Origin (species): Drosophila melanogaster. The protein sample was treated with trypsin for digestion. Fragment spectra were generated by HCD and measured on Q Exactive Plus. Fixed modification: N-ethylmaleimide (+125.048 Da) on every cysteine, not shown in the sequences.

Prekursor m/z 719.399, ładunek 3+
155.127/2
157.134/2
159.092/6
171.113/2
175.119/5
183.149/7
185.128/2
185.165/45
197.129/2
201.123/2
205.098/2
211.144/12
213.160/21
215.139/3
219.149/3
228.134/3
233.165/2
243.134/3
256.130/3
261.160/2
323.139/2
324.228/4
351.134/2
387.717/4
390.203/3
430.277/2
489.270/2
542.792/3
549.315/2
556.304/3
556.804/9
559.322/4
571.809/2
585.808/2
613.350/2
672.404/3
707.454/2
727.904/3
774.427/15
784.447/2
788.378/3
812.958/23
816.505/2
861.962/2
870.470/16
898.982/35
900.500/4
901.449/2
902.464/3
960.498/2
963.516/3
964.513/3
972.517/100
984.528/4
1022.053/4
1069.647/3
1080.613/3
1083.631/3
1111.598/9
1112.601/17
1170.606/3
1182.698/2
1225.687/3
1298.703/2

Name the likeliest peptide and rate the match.
LVFGN[Deamidated]GLRPQIWPQFVQR 99%

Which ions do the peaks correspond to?
- 175.12: y1
- 549.32: y4
- 774.43: y6
- 387.72: y6++
- 960.50: y7
- 1298.70: y10
- 727.90: y11++
- 784.45: y12++
- 812.96: y13++
- 870.47: y14++
- 898.98: y15++
- 972.52: y16++
- 1022.05: y17++
- 213.16: b2
- 861.96: y14-NH3++
- 185.17: a2
- 171.11: internal GL
- 205.10: internal FG
- 228.13: internal VQ
- 159.09: imm W